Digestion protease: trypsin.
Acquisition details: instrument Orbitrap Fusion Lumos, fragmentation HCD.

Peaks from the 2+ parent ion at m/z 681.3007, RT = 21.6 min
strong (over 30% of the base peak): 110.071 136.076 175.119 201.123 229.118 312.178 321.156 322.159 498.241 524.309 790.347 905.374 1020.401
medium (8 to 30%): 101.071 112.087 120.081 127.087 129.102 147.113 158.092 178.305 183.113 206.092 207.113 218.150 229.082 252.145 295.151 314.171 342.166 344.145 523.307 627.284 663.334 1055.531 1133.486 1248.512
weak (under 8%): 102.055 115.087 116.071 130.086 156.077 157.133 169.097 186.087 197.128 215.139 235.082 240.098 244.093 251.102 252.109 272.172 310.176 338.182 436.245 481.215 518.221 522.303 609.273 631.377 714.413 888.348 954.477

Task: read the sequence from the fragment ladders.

The 2+ precursor at m/z 681.3007 corresponds to a neutral mass of 1360.587 Da.

From a start of water plus a proton (19.018), the y ions read from the C-terminal end:
y1 175.119: +156.101 = R
y2 312.178: +137.059 = H
y? 498.241: +186.063 = possibly W, or A + D, or E + G
y? 627.284: +129.043 = E
y? 790.347: +163.063 = Y
y? 905.374: +115.027 = D
y? 1020.401: +115.027 = D
y? 1133.486: +113.085 = L/I
y? 1248.512: +115.026 = D
Last y ion to MH+: 113.08 = L/I

Combined: LDLDDYE[gap 186.063]HR. These steps give only the mass of each gap. L stands for leucine or isoleucine, which have the same mass.

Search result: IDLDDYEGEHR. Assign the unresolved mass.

186.063 = GE (calculated 186.064)
Its calculated mass is 1360.590 Da, and the precursor gives 1360.587.

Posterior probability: 99%
Labelled peaks: y1 (175.119); a2 (201.123); y6 (790.347); imm Y (136.076); y2 (312.178); b2 (229.118); y4 (498.241); y8 (1020.401); y7 (905.374); imm H (110.071); y5 (627.284); y1-NH3 (158.092); y10 (1248.512); y9 (1133.486); y2-NH3 (295.151); int(DLD) (344.145); imm R-NH3 (112.087); y4-NH3 (481.215); imm E (102.055); y5-H2O (609.273); y7-NH3 (888.348)